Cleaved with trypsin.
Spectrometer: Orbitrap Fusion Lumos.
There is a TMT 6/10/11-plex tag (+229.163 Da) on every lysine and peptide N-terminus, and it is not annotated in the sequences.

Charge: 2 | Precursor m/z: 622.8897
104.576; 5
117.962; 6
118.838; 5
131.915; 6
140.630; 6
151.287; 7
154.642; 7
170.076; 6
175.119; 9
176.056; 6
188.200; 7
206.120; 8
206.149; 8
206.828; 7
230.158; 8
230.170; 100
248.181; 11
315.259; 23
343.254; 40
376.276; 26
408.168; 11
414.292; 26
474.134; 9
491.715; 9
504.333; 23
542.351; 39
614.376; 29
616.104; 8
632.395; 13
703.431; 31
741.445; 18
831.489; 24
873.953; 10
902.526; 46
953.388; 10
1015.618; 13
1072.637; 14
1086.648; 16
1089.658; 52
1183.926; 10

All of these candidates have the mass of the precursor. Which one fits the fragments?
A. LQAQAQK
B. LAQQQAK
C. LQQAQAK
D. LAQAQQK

Pick D, LAQAQQK.

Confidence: 99%
Labelled peaks: 230.170 is intact tag; 315.259 is a1; 343.254 is b1; 376.276 is y1; 414.292 is b2; 504.333 is y2; 542.351 is b3; 614.376 is parent-NH3++; 632.395 is y3; 703.431 is y4; 741.445 is b5; 831.489 is y5; 902.526 is y6